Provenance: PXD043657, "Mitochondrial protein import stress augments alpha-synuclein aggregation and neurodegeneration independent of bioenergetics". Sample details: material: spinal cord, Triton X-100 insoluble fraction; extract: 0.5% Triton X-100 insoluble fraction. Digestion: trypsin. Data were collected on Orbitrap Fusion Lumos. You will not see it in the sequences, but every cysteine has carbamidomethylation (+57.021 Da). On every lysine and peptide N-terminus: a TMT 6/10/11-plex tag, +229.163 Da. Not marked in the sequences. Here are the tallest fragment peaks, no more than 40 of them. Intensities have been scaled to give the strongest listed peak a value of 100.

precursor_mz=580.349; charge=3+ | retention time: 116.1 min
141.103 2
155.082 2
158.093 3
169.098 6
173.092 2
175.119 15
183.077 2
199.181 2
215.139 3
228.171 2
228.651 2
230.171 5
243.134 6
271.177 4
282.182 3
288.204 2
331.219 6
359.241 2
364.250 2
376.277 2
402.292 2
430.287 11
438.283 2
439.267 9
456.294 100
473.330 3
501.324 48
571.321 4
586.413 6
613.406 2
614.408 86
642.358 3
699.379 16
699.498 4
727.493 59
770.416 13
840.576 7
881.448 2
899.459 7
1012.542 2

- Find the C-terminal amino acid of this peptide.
  The residue is arginine (R).

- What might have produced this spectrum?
  TVALLLEAGADPALR [0.99]

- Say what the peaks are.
  y(1) 175.119, y(2) 288.204, y(3) 359.241, y(4) 456.294, y(4)++ 228.651, y(5) 571.321, y(6) 642.358, y(7) 699.379, y(8) 770.416, y(9) 899.459, y(10) 1012.542, b(1) 331.219, b(2) 430.287, b(3) 501.324, b(4) 614.408, b(5) 727.493, b(6) 840.576, y(1)-NH3 158.093, y(2)-NH3 271.177, y(4)-H2O 438.283, y(4)-NH3 439.267, y(9)-H2O 881.448, a(2) 402.292, a(3) 473.330, a(4) 586.413, a(5) 699.498, int. PA-CO 141.103, int. PA 169.098, int. LE-CO 215.139, int. LE 243.134, int. PAL 282.182, tag ion 230.171

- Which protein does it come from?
  Ankyrin repeat domain 29 (Ankrd29, D3YVV3), residues 258 to 272.